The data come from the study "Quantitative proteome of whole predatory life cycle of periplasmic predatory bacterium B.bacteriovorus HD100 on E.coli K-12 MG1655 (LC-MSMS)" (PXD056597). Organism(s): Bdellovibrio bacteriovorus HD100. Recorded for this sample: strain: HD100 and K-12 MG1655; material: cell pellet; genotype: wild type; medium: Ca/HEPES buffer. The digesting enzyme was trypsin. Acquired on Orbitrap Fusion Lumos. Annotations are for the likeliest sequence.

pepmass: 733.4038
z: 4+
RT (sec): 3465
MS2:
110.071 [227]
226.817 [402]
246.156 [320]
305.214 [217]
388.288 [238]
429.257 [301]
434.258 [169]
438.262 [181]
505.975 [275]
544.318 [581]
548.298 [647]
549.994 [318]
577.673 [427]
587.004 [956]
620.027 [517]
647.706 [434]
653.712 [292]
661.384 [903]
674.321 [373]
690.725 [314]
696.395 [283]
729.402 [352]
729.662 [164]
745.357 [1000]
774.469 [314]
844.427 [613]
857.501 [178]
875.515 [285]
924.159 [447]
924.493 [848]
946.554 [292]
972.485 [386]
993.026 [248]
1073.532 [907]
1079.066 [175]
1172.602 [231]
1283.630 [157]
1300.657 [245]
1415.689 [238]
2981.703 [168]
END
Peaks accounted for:
110.07 → Imm-H
246.16 → y2
305.21 → intact tag
434.26 → b1
505.98 → b8+++
544.32 → b9+++
548.30 → b2
587.00 → b10+++
620.03 → b11+++
653.71 → b12+++
661.38 → b3
674.32 → y6
696.40 → b13+++
745.36 → y7
774.47 → b4
844.43 → y8
857.50 → b5-H2O
875.52 → b5
924.49 → y14++
946.55 → b6
972.49 → y9
993.03 → y15++
1073.53 → y10
1079.07 → y17++
1172.60 → y11
1283.63 → y12-NH3
1300.66 → y12
1415.69 → y13
Sequence: (tmtpro)-ENLLTAHK(tmtpro)DQVTQVANNAEAR (confidence 99%)
PTMs: a TMTpro tag on the N-terminus and a TMTpro tag on K8
Precursor mass error: -0.2 ppm
Cleavages seen: 16 of 20
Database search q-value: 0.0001
Protein: Hypthetical protein (Bd2100, Q6MLB4)
Taxon: Bdellovibrio bacteriovorus